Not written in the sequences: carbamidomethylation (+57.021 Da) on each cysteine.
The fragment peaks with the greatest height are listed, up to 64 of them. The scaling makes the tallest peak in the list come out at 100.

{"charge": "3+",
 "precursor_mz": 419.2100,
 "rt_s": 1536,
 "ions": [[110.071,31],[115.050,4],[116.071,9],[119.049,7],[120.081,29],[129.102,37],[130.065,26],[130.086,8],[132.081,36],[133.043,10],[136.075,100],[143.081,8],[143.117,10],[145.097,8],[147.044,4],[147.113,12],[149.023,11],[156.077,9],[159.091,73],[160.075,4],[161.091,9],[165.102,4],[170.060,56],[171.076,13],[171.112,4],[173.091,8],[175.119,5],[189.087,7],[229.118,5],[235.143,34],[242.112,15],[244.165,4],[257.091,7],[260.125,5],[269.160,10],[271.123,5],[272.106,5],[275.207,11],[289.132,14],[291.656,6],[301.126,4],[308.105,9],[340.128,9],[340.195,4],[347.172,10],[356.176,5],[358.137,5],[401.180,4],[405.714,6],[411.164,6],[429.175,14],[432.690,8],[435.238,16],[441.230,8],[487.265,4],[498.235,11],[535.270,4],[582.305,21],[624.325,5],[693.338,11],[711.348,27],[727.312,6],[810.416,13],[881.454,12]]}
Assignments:
  120.081 Imm-F
  129.102 y(1)-H2O
  130.086 y(1)-NH3
  133.043 Imm-C(cam)
  147.113 y(1)
  159.091 Imm-W
  242.112 int(STA-H2O)
  260.125 int(STA)
  275.207 y(2)
  291.656 y(4)++
  347.172 a(3)
  356.176 y(5)++
  405.714 y(6)++
  435.238 y(3)
  441.230 y(7)++
  535.270 y(9)++
  582.305 y(4)
  693.338 y(5)-H2O
  711.348 y(5)
  810.416 y(6)
  881.454 y(7)
Best hit: WSTAVEFCKK
Probability: 0.99
Runners-up: none
Elemental formula: C57H86N14O16S; Calculated monoisotopic mass: 1254.6067 Da; Share of listed intensity explained: 38%; Backbone bonds with an ion: 8 of 9; Organism: Homo sapiens; Neutral mass: 1254.608 Da; Order taken from the database: S2-T3

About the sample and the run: Sample source (organism): Homo sapiens. Sample details: material: urine; clinical group: healthy; extract: protein fraction (ultrafiltration retentate, digested); fraction: fraction 7-9; method: LC-MS/MS, Q Exactive. Fragmented by HCD.